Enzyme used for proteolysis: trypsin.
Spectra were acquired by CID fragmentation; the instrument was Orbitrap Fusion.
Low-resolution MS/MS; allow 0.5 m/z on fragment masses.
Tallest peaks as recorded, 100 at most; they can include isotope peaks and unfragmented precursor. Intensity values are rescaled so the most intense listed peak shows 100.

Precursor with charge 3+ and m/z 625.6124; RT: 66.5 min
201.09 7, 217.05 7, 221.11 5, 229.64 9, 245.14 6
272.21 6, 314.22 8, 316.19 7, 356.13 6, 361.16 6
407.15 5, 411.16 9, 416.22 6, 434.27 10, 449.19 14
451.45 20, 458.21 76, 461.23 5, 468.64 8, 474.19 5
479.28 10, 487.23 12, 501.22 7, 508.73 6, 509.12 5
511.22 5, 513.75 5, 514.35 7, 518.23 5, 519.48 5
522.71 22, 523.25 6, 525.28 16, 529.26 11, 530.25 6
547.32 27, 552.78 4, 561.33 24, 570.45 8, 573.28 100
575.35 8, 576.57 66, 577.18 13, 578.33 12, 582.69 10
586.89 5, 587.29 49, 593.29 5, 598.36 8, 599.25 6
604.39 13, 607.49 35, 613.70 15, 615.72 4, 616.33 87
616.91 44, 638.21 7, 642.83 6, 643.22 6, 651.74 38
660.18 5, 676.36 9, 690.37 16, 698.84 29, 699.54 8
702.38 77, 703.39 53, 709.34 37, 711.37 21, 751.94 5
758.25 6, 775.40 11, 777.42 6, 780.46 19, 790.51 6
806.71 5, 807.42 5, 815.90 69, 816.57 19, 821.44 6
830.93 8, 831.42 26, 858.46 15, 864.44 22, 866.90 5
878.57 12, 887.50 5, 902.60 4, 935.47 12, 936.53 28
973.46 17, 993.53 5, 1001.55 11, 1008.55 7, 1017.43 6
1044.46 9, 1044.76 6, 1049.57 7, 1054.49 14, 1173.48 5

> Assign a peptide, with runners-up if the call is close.
AAGQHFVFDAEEDPADR
Confidence: almost certain, 99%
Alternative assignments: -

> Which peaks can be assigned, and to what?
361.16 is y3 | 458.21 is y4 | 229.64 is y4²⁺ | 573.28 is y5 | 702.38 is y6 | 831.42 is y7 | 416.22 is y7²⁺ | 1017.43 is y9 | 582.69 is y10²⁺ | 866.90 is y15²⁺ | 711.37 is b7 | 858.46 is b8 | 973.46 is b9 | 487.23 is b9²⁺ | 1044.46 is b10 | 522.71 is b10²⁺ | 1173.48 is b11 | 587.29 is b11²⁺ | 651.74 is b12²⁺ | 709.34 is b13²⁺ | 272.21 is y2-H2O

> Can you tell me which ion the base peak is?
The peak at m/z 573.28 is the ion y5, which here means the last 5 residues (DPADR), charge 1+.

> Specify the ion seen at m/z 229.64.
m/z 229.64 is y4²⁺: the last 4 residues (PADR), charge 2+.

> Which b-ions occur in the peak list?
b7, b8, b9, b10, b11, b12 and b13.

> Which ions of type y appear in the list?
y3, y4, y5, y6, y7, y9, y10 and y15.